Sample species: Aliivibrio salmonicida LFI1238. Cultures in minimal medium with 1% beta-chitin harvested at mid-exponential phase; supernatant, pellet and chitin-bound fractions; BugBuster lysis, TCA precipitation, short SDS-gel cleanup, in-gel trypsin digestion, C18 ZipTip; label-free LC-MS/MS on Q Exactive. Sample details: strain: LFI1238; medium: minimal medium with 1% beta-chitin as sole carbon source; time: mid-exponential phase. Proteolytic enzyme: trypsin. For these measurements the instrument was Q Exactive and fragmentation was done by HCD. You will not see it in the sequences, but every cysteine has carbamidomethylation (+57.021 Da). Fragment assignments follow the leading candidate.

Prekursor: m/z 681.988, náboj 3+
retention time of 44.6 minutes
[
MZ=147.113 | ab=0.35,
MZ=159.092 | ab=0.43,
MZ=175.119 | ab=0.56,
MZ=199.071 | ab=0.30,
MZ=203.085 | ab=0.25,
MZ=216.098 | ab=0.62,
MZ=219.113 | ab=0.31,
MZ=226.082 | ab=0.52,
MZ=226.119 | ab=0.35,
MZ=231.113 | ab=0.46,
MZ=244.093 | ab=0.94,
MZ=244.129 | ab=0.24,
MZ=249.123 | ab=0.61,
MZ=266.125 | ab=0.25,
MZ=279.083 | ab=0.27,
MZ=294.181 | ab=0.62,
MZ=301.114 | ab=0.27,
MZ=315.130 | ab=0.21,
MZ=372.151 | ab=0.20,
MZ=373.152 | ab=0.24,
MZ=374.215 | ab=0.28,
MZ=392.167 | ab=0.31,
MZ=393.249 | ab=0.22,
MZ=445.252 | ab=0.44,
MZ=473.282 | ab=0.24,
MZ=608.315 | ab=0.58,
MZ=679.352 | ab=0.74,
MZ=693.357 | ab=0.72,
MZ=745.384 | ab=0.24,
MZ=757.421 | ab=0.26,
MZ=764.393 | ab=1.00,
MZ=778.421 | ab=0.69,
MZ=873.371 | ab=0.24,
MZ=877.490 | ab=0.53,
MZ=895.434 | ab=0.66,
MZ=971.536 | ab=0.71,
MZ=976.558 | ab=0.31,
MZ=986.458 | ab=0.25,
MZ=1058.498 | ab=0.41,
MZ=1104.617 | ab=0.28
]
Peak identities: y7 at 764.393, b2 at 244.093, y6 at 693.357, y8 at 895.434, a2 at 216.098, y2 at 294.181, b2-H2O at 226.082, W immonium at 159.092, y9 at 1058.498, y1 at 147.113, internal-GNE at 301.114, internal-MA at 203.085, b8 at 986.458, internal-DK at 244.129, b7 at 873.371, y3 at 393.249, internal-AGNE at 372.151
Proposed peptide: NEEADKWLYMAGNEVFK, 0.99
Formula: C92H134N22O29S
Calculated monoisotopic mass: 2042.9408 Da
Matched intensity: 47%
Cleavages seen: 9 of 16
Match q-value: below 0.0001
Protein match: Beta-ketoacyl-[acyl-carrier-protein] synthase III (fabH, B6EIZ8)
Location: 198-214
Stretches of unproven order: N1-E2, E3-W7, G12-E14
Probably mixed in: EFNEALVHQVVVAYAAGAR, 3+, precursor 682.02. Ions: y1 at 175.119, y4 at 374.215, y5 at 445.252, y6 at 608.315, y7 at 679.352, y8 at 778.421, y9 at 877.490, y10 at 976.558, y11 at 1104.617